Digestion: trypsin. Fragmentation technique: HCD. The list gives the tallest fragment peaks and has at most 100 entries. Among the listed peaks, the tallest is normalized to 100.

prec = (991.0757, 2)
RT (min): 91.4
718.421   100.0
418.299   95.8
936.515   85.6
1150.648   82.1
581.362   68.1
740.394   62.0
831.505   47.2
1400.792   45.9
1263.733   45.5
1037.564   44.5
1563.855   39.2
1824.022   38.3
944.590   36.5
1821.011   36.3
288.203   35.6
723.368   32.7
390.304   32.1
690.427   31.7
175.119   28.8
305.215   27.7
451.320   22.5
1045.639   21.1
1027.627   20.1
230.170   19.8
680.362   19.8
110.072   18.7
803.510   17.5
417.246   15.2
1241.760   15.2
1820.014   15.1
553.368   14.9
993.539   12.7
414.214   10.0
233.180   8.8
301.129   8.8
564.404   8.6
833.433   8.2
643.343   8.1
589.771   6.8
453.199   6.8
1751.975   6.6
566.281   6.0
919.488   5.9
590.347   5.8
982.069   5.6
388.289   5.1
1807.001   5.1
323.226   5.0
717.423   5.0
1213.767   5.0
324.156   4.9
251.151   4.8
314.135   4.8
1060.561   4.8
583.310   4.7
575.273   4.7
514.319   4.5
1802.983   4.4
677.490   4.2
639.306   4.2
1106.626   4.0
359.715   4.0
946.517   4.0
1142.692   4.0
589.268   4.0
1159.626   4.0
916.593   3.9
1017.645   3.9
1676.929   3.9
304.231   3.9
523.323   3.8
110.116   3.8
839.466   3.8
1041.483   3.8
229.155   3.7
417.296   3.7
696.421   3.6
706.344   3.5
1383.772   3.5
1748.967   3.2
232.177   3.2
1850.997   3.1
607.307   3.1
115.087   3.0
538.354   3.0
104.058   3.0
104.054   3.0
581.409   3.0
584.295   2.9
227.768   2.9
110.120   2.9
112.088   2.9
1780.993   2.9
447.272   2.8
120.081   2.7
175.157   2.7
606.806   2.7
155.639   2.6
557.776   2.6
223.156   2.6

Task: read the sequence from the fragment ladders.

From precursor m/z 991.0757 and charge 2+, the neutral mass comes to 1980.137 Da.

y ladder from the C-terminus, baseline water + proton = 19.018:
y1 175.119: +156.101 = R
y2 288.203: +113.084 = L/I
y3 417.246: +129.043 = E
y5 643.343: +226.097 = a gap that could be E + P
y6 740.394: +97.051 = P
y7 839.466: +99.072 = V
y8 936.515: +97.049 = P
y9 1037.564: +101.049 = T
y10 1150.648: +113.084 = L/I
y11 1263.733: +113.085 = L/I
y12 1400.792: +137.059 = H
y13 1563.855: +163.063 = Y
Delta (MH+ - last y): 417.29 = L/I with the terminal +304.21

Beginning at a proton (1.007), read the b ions from the N-terminus:
b1 418.299: +417.292 = L/I with the terminal +304.21
b2 581.362: +163.063 = Y
b3 718.421: +137.059 = H
b4 831.505: +113.084 = L/I
b5 944.590: +113.085 = L/I
b6 1045.639: +101.049 = T
b7 1142.692: +97.053 = P
b8 1241.760: +99.068 = V

The steps fix (+304.21)-LYHLLTPVP[226.097 Da]ELR, where a mass stands for residues that they leave open. L = Leu or Ile.

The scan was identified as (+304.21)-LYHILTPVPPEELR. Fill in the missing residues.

- PE: calculated 226.095, observed 226.097
The peptide's calculated mass is 1980.137 Da.

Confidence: confident
Matched peaks: y_1 175.119 | y_2 288.203 | y_3 417.246 | y_5 643.343 | y_6 740.394 | y_7 839.466 | y_8 936.515 | y_9 1037.564 | y_10 1150.648 | y_11 1263.733 | y_12 1400.792 | y_13 1563.855 | b_1 418.299 | b_2 581.362 | b_3 718.421 | b_4 831.505 | b_5 944.590 | b_6 1045.639 | b_7 1142.692 | b_8 1241.760 | y_6-NH3 723.368 | y_8-NH3 919.488 | y_12-NH3 1383.772 | b_6-H2O 1027.627 | a_1 390.304 | a_2 553.368 | a_3 690.427 | a_4 803.510 | a_5 916.593 | a_6 1017.645 | a_8 1213.767 | parent-H2O²⁺ 982.069 | int(HI-CO) 223.156 | int(HI) 251.151 | int(YH) 301.129 | int(PPE) 324.156 | int(YHI) 414.214 | int(PPEE) 453.199 | int(PPEEL) 566.281 | imm. H 110.072 | imm. R-NH3 112.088 | whole tag 305.215